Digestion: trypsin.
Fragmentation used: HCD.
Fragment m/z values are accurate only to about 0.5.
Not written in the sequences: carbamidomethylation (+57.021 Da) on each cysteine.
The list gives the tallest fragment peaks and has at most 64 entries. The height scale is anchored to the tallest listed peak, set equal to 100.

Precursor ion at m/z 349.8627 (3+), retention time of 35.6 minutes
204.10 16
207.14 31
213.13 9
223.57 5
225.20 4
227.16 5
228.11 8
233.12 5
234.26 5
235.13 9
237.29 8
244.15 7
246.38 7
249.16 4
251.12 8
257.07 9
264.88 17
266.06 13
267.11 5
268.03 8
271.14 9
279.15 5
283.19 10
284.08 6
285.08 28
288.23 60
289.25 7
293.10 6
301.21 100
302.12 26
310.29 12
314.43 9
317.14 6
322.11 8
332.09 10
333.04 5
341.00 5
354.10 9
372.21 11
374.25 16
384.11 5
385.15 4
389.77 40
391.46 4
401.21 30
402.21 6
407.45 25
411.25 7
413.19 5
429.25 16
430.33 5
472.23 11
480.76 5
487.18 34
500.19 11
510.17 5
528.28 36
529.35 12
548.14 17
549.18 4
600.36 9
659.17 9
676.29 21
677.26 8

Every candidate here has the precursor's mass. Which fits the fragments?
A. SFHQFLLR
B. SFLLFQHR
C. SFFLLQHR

Best fit: A
Matches (b and y ions) = 9 for A, 3 for B and 3 for C.

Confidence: 0.99
Marked peaks: y2+ +LR = 288.23 | y3+ +L = 401.21 | y4+ +F = 548.14 | y5+ +Q = 676.29 | y6++ +H = 407.45 | y7++ +F = 480.76 | b2+ +SF = 235.13 | b3+ +H = 372.21 | b4+ +Q = 500.19 | y2-NH3+ = 271.14 | b3-H2O+ = 354.10 | a2+ = 207.14 | y3+ iso1 = 402.21 | y4+ iso1 = 549.18 | y5+ iso1 = 677.26